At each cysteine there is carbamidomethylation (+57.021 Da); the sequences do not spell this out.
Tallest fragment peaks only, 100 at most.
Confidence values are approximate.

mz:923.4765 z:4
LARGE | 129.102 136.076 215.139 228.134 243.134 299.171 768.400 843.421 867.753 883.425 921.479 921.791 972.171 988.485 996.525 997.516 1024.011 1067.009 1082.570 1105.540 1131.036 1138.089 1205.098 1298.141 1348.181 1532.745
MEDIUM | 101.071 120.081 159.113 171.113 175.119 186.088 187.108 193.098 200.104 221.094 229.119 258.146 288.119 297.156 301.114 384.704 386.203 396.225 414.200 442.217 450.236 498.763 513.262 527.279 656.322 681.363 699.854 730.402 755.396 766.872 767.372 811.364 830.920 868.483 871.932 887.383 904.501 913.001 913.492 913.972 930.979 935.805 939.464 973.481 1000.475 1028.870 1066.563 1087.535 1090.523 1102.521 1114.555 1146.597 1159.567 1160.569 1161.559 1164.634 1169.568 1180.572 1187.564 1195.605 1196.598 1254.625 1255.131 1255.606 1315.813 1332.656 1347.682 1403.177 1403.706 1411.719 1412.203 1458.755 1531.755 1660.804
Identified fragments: 101.071 -> Q immonium, 120.081 -> F immonium, 136.076 -> Y immonium, 159.113 -> internal-VS-CO, 171.113 -> internal-IG, 175.119 -> y1, 186.088 -> internal-GQ, 187.108 -> internal-VS, 200.104 -> internal-AQ, 215.139 -> a2, 228.134 -> internal-VQ, 229.119 -> internal-DL, 243.134 -> b2, 258.146 -> internal-SVA, 288.119 -> internal-ADT, 299.171 -> internal-IGQ, 301.114 -> internal-GQD, 384.704 -> y6^2, 386.203 -> internal-SVAQ, 414.200 -> internal-IGQD, 442.217 -> y7^2, 498.763 -> y8^2, 656.322 -> b6, 681.363 -> y5, 766.872 -> y12^2, 767.372 -> y12^2 M+1, 768.400 -> y6, 830.920 -> y13^2, 868.483 -> b8, 871.932 -> y14-NH3^2, 883.425 -> y7, 930.979 -> y15^2, 988.485 -> y16^2, 996.525 -> b9, 1024.011 -> y17^2, 1105.540 -> y18^2, 1159.567 -> y9, 1160.569 -> y19-H2O^2, 1164.634 -> b11-H2O, 1169.568 -> y19^2, 1205.098 -> y20^2, 1254.625 -> y21^2, 1255.131 -> y21^2 M+1, 1298.141 -> y22^2, 1347.682 -> b24^2, 1348.181 -> b24^2 M+1, 1403.177 -> y24-NH3^2, 1411.719 -> y24^2, 1532.745 -> y12
Proposed peptides:
1) LEIGQDLVQVSVAQYADTVKPEFYLN(deam)SYTNKR at M+1 80%
2) LEIGQDLVQ(deam)VSVAQYADTVKPEFYLN(deam)SYTNKR 10%
A deamidated peptide is hard to tell from a heavier isotope of the unmodified one.
Species: Mus musculus

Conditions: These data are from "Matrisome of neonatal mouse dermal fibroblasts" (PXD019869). Species of origin: Mus musculus. Sample conditions: material: extracellular matrix deposited by neonatal dermal fibroblasts; genotype: wild type; extract: decellularized matrix, urea solubilized, deglycosylated, Lys-C/trypsin digest. The proteins underwent trypsin digestion. The mass spectrometer was LTQ Orbitrap Velos.